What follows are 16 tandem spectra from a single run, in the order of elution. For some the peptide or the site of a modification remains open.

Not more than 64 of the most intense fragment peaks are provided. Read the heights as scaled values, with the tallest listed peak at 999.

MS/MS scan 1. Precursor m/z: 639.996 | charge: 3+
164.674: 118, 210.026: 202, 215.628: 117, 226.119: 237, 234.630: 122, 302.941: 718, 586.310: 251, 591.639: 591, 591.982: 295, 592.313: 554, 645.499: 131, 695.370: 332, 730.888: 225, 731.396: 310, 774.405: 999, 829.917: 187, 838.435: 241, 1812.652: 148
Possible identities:
1) SGPQSASTAVKERPASSEK via the M+1 peak (tentative)
Peaks accounted for:
591.64 y17^3
695.37 y13^2
730.89 y14^2
731.40 y14^2+i
774.41 y7
829.92 y16-NH3^2
838.44 y16^2

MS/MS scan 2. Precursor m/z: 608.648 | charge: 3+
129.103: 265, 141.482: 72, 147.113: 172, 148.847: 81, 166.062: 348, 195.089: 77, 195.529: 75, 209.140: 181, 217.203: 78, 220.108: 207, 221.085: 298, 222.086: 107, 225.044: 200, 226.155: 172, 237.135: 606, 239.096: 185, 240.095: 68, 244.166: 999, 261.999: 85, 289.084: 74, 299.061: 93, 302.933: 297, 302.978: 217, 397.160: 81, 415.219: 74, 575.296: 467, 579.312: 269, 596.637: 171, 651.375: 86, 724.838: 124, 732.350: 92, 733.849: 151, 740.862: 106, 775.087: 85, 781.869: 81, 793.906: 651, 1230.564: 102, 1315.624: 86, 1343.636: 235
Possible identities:
1) VHGSLGDTPRSEETLPK via the M+1 peak (fairly confident)
Molecular formula: C77H127N23O28; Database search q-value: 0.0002
Peaks accounted for:
129.10 y1-H2O
147.11 y1
195.09 internal HG
209.14 a2
226.16 y2-H2O
237.14 b2
244.17 y2
575.30 y16^3
579.31 y10^2
724.84 b14-H2O^2
733.85 b14^2
781.87 b15-NH3^2
793.91 y15^2

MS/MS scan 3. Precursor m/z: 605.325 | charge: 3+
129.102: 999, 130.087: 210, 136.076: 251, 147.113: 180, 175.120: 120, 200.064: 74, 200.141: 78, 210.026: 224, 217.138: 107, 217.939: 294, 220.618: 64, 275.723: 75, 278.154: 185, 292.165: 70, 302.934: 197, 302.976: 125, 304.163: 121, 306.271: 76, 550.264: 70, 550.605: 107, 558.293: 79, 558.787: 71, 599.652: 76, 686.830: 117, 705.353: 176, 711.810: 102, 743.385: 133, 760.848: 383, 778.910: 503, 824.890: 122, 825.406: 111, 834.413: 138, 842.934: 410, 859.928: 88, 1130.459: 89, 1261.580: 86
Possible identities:
1) KQAIQELRANVEEER via the M+1 peak (fairly confident)
Molecular formula: C75H129N25O27; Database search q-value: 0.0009
Peaks accounted for:
175.12 y1
304.16 y2
558.29 y9^2
743.39 y12^2
778.91 y13^2
834.41 y14-NH3^2
842.93 y14^2

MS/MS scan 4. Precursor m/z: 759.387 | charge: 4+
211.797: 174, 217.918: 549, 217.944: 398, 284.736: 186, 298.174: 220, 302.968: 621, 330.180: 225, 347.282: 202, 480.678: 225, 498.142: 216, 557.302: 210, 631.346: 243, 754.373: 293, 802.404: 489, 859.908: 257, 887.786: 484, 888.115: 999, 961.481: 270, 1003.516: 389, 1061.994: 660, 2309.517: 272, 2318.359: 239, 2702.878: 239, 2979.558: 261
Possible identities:
1) DGAKPLSLKSDTTDSSQGLQDKEQNLTR via the M+2 peak (tentative)
Peaks accounted for:
298.17 internal PLS
631.35 y5
754.37 prec-H2O^4
802.40 b16^2
859.91 y15^2
887.79 y24^3
888.12 y24^3+i
1003.52 y8
1061.99 y19^2

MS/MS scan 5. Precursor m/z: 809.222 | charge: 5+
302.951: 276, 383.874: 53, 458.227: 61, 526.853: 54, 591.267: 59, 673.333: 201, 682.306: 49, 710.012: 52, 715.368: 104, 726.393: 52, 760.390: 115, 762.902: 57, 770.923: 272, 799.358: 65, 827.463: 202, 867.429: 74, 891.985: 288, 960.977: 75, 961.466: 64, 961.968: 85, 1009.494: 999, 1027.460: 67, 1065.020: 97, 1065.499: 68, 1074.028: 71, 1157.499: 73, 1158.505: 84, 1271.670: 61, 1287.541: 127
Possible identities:
1) SRSSVKTPETVVPTALELQPSTSTDRPVTSEPTSQATR via the M+1 peak (tentative)
Peaks accounted for:
673.33 y19^3
715.37 y13^2
726.39 b14-H2O^2
760.39 y7
770.92 b15^2
827.46 b16^2
891.99 b17^2
960.98 y18^2
1009.49 y19^2
1065.02 y20-NH3^2

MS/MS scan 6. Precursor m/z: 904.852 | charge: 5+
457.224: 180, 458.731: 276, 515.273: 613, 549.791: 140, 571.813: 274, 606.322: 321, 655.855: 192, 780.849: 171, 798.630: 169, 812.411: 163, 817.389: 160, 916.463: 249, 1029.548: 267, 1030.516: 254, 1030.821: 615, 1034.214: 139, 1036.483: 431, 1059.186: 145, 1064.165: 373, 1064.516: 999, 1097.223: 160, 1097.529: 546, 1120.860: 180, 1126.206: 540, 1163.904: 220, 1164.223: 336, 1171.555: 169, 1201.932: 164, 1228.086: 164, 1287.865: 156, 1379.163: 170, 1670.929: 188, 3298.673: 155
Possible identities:
1) FKHSSTEVLLSVTGEQYGRPISGQKEVHGMAQPSQNNYWK via the M+2 peak (tentative)
Peaks accounted for:
458.73 b8^2
515.27 b9^2
571.81 b10^2
606.32 b11-H2O^2
655.86 b12-H2O^2
780.85 y13^2
817.39 b7
916.46 b8
1029.55 b9
1036.48 y8
1064.17 y28^3
1126.21 y30^3
1163.90 y31^3
1379.16 y24-H2O^2

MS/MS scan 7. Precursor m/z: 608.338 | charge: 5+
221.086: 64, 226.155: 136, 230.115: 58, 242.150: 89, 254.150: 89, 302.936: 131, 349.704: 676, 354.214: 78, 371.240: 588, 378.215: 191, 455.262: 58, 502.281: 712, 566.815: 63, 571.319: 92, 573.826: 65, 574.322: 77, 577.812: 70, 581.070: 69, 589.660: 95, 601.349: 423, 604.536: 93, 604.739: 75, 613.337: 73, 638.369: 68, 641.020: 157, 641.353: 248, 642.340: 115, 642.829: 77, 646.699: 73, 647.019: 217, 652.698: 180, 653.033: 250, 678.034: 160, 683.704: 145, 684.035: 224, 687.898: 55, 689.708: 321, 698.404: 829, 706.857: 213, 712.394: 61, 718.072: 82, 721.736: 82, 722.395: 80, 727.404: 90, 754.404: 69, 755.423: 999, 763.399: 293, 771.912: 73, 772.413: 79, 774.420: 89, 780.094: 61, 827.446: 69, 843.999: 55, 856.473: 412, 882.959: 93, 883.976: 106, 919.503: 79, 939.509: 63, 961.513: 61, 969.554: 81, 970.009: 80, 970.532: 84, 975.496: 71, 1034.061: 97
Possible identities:
1) TLSFLAYIIRIYQELVTKYSQQMVK via the M+2 peak (doubtful)
2) TLSFLAYIIRIYQELVTKYSQ[+0.9840]QMVK via the M+1 peak (doubtful)
3) TLSFLAYIIRIYQELVTKYSQQ[+0.9840]MVK via the M+1 peak (doubtful)
Peaks accounted for, assuming the first:
604.54 prec-NH3^5
604.74 prec-NH3^5+i
727.40 y12^2
856.47 b14^2

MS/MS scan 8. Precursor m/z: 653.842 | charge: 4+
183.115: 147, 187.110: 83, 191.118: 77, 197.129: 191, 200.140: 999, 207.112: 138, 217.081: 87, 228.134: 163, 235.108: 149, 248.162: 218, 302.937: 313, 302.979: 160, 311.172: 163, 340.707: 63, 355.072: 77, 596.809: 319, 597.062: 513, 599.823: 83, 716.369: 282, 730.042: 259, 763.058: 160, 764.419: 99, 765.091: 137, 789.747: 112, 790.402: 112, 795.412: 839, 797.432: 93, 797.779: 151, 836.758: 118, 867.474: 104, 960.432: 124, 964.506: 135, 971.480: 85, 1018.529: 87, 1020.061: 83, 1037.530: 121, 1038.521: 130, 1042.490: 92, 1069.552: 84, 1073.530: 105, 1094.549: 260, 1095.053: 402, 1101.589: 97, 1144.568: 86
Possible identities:
1) NLPVNFEVARESGPPHMKNFVTK via the M+1 peak (fairly confident)
Molecular formula: C117H183N33O33S; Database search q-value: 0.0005
Peaks accounted for:
200.14 a2
228.13 b2
248.16 y2
311.17 internal PVN
596.81 y21^4
597.06 y21^4+i
599.82 y10^2
730.04 y19^3
763.06 y20^3
795.41 y21^3
867.47 y7
1037.53 y18^2
1094.55 y19^2
1095.05 y19^2+i
1101.59 y9

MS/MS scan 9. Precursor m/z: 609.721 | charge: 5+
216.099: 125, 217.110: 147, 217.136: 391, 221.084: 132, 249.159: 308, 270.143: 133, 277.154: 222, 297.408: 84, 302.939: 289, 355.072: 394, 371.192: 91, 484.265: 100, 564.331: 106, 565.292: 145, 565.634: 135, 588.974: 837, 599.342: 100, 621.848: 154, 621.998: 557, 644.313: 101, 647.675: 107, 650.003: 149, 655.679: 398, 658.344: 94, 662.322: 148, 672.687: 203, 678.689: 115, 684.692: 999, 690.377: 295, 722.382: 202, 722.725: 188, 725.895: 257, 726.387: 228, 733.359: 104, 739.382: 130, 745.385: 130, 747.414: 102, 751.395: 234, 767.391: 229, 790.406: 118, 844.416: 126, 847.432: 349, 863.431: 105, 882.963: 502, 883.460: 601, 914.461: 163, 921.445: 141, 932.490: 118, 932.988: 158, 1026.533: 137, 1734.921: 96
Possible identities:
1) IYSQSTLSLSTVANEAHN[+0.9840]NLGVKRPTSR (leaning)
2) IYSQSTLSLSTVANEAHNN[+0.9840]LGVKRPTSR (doubtful)
Peaks accounted for, assuming the first:
216.10 internal SQ
249.16 a2
277.15 b2
484.27 y13^3
564.33 y10^2
565.29 y15^3
588.97 y16^3
621.85 y11^2
622.00 y17^3
655.68 y18^3
684.69 y19^3
690.38 y12^2
722.38 y20^3
725.90 y13^2
751.40 y21^3
847.43 y15^2
882.96 y16^2
883.46 y16^2+i
932.49 y17^2
932.99 y17^2+i
1026.53 y19^2

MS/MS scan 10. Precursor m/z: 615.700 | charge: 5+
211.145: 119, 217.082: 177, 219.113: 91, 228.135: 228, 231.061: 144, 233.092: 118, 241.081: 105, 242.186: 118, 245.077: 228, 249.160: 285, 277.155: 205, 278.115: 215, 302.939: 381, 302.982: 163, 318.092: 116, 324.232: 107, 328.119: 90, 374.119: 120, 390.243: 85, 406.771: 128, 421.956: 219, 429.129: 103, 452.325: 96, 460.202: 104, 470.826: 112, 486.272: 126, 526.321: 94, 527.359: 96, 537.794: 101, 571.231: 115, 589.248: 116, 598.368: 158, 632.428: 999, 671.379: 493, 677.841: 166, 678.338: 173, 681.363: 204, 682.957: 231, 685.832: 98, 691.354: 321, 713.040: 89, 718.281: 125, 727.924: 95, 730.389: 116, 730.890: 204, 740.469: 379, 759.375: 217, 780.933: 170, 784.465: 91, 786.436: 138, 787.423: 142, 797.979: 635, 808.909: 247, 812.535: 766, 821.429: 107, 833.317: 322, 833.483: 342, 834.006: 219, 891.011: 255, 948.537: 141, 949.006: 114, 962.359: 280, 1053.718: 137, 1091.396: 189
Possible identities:
1) SKDEEEDEESDDADDTPILKPVSLLRK via the M+1 peak (confident)
Molecular formula: C128H209N33O54; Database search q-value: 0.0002
Peaks accounted for:
211.15 internal PI
217.08 internal ES
231.06 internal DD
242.19 internal LK
245.08 internal DE
318.09 internal SDD
374.12 internal DEE
406.77 y7^2
421.96 y11^3
452.33 internal PILK
460.20 b4
470.83 y8^2
527.36 y9^2
571.23 b5-H2O
589.25 b5
632.43 y11^2
682.96 y12^2
718.28 b6
740.47 y13^2
797.98 y14^2
812.54 y7
833.32 b7
833.48 y15^2
891.01 y16^2
948.54 y17^2
962.36 b8
1053.72 y9
1091.40 b9

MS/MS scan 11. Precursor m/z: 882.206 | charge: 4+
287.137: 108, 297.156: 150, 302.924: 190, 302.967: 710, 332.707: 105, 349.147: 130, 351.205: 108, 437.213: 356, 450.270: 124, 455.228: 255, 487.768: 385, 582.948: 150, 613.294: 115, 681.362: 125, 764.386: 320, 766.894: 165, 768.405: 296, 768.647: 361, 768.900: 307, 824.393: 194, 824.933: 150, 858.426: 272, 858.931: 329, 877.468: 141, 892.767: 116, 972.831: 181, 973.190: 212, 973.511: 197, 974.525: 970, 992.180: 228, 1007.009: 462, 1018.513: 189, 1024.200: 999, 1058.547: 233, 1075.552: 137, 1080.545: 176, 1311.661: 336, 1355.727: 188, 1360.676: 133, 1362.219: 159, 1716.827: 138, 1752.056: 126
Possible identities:
1) ASAGPAPGPVVTAEGLHPSLPSPTGNSTPLGSSKETR via the M+1 peak (fairly confident)
Molecular formula: C151H246N44O53; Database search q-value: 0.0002
Peaks accounted for:
287.14 b4
297.16 internal AGPA
437.21 b6-H2O
450.27 internal PGPVV
455.23 b6
487.77 y9^2
764.39 y7
858.43 y17^2
858.93 y17^2+i
877.47 y8
972.83 y29^3
974.53 y9
1007.01 y20^2
1024.20 y31^3
1058.55 b13-H2O
1075.55 y21^2
1360.68 y27^2

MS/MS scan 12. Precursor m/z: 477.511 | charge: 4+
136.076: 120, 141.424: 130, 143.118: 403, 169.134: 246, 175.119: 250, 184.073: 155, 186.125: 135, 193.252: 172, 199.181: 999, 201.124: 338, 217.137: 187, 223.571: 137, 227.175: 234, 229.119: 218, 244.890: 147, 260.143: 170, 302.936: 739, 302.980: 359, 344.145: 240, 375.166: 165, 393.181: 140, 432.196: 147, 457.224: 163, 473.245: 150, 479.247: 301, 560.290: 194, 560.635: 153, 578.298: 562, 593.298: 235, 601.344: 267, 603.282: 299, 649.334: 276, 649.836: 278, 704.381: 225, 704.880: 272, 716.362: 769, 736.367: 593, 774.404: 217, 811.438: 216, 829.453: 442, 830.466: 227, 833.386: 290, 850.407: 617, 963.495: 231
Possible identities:
1) ILMKDIDILNSAGKMDK via the M+2 peak (confident)
Molecular formula: C82H145N21O26S2; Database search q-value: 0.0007
Peaks accounted for:
186.13 internal GK
199.18 a2
201.12 internal DI-CO
227.18 b2
229.12 internal DI
260.14 internal MK
344.15 internal DID
375.17 y3-H2O
393.18 y3
473.25 y9-H2O^2
560.29 y15^3
578.30 y5
601.34 b5
649.33 y6
736.37 y7
774.40 y14^2
811.44 b7-H2O
829.45 b7
833.39 y8-NH3
850.41 y8
963.50 y9

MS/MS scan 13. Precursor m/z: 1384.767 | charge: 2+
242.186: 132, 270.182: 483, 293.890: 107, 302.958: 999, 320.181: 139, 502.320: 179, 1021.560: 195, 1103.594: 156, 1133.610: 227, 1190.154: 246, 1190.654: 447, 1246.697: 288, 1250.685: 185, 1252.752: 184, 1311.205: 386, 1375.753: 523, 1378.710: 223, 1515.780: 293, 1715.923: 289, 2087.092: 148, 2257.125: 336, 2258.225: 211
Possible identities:
1) GVIIKGLEEITVHNKDEVYQILEK via the M+1 peak (fairly confident)
Molecular formula: C125H207N31O39; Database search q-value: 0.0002
Peaks accounted for:
242.19 a3
270.18 b3
502.32 y4
1021.56 y8
1133.61 b20^2
1190.15 b21^2
1190.65 b21^2+i
1246.70 b22^2
1252.75 b12
1311.21 b23^2
1375.75 prec-NH3^2
1378.71 y11
1515.78 y12
1715.92 y14
2087.09 y17

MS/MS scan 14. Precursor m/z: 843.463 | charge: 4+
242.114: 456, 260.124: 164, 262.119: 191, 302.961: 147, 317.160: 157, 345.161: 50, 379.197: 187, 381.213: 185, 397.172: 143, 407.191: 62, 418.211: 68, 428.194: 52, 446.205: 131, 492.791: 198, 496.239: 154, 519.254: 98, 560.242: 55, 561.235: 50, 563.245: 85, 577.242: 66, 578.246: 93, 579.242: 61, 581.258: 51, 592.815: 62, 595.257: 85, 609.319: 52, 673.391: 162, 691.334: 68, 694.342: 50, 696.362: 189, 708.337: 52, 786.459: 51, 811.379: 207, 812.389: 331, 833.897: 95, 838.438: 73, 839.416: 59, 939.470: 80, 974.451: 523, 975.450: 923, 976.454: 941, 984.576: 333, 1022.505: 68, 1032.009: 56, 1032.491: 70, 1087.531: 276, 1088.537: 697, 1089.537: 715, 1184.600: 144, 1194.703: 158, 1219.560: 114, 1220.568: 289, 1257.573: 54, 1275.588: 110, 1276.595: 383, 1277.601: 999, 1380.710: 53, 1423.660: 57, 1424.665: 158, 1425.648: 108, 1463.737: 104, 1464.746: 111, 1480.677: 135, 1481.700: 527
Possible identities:
1) FRVHSIIESDPVTPPSDPSIPIPTLPSVTAAK via the M+2 peak (fairly confident)
Molecular formula: C153H246N38O47; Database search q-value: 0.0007
Peaks accounted for:
492.79 y10^2
592.82 b10^2
609.32 b5-H2O
673.39 y7
786.46 y8
838.44 b15^2
939.47 b17^2
984.58 y10
1022.51 b19-H2O^2
1184.60 b10
1194.70 y12
1380.71 b12
1463.74 b13-H2O
1464.75 b13-NH3

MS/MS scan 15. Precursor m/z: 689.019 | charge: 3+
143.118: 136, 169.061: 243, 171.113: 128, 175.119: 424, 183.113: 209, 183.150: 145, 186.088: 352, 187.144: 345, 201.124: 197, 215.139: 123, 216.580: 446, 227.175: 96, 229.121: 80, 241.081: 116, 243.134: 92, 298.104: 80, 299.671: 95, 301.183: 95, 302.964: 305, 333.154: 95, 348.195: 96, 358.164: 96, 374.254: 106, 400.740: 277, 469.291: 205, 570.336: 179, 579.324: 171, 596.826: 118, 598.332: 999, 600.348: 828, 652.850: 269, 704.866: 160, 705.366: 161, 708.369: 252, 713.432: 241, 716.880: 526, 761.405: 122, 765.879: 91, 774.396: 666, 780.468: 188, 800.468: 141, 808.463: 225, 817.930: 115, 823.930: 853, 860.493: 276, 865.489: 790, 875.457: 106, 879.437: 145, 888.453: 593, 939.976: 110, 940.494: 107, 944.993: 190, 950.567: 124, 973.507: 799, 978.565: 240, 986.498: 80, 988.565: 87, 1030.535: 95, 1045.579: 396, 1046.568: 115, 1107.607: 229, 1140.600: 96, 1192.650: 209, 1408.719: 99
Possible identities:
1) GQEDLLSEFGQFLPEAKR via the M+1 peak (confident)
Molecular formula: C92H142N24O30; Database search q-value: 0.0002
Peaks accounted for:
169.06 b2-NH3
175.12 y1
186.09 b2
298.10 b3-NH3
333.15 internal FGQ
358.16 internal EDL
374.25 y3
596.83 y10^2
600.35 y5
704.87 y12^2
705.37 y12^2+i
713.43 y6
761.41 y13^2
860.49 y7
875.46 y15^2
939.98 y16^2
988.57 y8
1045.58 y9
1192.65 y10
1408.72 y12

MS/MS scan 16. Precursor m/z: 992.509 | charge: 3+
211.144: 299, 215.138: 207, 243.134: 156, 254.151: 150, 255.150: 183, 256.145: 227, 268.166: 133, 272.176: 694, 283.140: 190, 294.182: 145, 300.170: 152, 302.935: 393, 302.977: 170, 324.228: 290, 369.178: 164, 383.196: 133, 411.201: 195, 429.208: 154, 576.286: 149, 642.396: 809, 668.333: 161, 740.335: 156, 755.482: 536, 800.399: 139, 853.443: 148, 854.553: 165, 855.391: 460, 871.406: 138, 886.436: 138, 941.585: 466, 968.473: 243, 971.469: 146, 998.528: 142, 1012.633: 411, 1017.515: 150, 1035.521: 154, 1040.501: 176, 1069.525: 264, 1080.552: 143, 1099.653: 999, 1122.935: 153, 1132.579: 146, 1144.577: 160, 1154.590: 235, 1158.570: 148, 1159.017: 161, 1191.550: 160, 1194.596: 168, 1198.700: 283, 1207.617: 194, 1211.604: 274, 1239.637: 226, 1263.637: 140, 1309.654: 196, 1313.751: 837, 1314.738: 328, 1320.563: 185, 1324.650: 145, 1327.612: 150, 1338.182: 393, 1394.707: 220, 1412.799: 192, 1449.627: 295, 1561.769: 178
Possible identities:
1) WIGPVDFSSSDEELVDVSASVLPELKR via the M+1 peak (confident)
Molecular formula: C133H208N32O45; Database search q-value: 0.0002
Peaks accounted for:
211.14 internal LP
215.14 internal EL-CO
243.13 internal EL
254.15 internal GPV
268.17 internal IGP
272.18 a2
300.17 b2
369.18 internal GPVD
642.40 y5
668.33 b6
755.48 y6
854.55 y7
941.59 y8
971.47 b9-H2O
1012.63 y9
1080.55 y20^2
1099.65 y10
1191.55 b11
1198.70 y11
1211.60 y22^2
1309.65 y24^2
1313.75 y12
1320.56 b12
1338.18 y25^2
1394.71 y26^2
1412.80 y13
1449.63 b13

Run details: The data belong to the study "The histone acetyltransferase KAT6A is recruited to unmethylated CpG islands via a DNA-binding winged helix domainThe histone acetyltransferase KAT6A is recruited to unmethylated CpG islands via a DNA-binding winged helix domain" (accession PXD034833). In terms of species, the sample is from Homo sapiens. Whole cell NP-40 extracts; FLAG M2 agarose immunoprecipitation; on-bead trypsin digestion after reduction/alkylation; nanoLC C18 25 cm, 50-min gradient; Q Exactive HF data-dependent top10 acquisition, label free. Recorded for this sample: strain: HEK293; material: cells; extract: FLAG immunoprecipitation. Digested with trypsin. MS2 spectra: HCD, acquired on Q Exactive HF.